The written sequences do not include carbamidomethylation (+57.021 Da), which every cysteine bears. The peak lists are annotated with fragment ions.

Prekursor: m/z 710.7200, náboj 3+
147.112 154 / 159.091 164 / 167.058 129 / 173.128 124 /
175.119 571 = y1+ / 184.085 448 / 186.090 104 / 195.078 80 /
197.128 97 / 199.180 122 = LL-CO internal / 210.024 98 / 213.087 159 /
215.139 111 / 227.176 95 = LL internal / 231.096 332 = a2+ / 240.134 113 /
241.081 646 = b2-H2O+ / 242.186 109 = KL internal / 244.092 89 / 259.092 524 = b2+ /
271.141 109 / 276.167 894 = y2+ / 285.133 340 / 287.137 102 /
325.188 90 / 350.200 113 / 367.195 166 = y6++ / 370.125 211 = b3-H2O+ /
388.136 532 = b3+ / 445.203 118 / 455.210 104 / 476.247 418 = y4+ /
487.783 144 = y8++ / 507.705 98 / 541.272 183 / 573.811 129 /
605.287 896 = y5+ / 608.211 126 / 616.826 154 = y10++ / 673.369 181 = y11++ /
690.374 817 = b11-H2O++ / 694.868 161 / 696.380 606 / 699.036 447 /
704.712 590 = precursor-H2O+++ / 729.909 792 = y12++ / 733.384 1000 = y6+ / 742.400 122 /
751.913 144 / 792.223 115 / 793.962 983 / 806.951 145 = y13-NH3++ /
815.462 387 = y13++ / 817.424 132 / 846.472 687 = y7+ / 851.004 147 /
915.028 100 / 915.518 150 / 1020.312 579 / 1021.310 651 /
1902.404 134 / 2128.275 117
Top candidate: EEEIK[+43.0058]LLEEKLKEAETR 0.85 or anything else 0.15
Modified residues: carbamylation on K5; Calculated monoisotopic mass: 2129.1216 Da; Cleavages seen: 13 of 16; From protein: Tropomyosin beta chain (TPM2, P07951); Species: Homo sapiens; Observed mass: 2129.138 Da; Residues the ladder does not order: A14-E15

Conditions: The sample under study is from Homo sapiens. Sample conditions: material: saphenous vein tissue; clinical group: varicose vein; extract: 4 M guanidine hydrochloride extract. Fragmentation mode: HCD.